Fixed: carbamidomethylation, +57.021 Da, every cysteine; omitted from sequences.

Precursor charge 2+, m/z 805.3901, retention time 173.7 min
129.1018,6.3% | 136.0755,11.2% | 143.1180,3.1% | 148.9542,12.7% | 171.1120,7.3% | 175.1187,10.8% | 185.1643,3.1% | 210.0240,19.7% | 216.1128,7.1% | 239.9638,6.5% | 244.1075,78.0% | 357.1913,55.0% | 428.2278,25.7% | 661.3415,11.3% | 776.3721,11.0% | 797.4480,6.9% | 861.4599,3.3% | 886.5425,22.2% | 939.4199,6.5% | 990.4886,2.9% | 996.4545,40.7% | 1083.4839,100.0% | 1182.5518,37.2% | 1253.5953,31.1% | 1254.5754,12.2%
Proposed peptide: GWLAVSGYDVQMGAR, 99%
Calculated mass: 1608.7719 Da | Precursor error: -3.9 ppm | Explained intensity: 82% | Bond coverage: 9 of 14 | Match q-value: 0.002 | Protein match: ATP-dependent serine protease (clpA, Q88FS5) | Position in protein: 692-706 | Order not shown by the fragments: G1-W2, V10-A14
Peak labels:
* 136.08 = Imm-Y
* 143.12 = internal AV-CO
* 171.11 = internal AV
* 175.12 = y1
* 216.11 = a2
* 244.11 = b2
* 357.19 = b3
* 428.23 = b4
* 661.34 = y6
* 776.37 = y7
* 939.42 = y8
* 996.45 = y9
* 1083.48 = y10
* 1182.55 = y11
* 1253.60 = y12

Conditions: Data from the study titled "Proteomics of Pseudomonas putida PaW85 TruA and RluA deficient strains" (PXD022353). The specimen is from Pseudomonas putida KT2440. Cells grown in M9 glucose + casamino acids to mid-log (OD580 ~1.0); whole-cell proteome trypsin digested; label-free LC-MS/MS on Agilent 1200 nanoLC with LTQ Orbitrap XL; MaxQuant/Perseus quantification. The sample: strain: PaW85 (KT2440 isogenic); material: whole cells; genotype: rluA deletion; medium: M9 glucose + casamino acids; time: mid-log phase. Proteins were proteolysed with trypsin. Spectrometer: LTQ Orbitrap XL.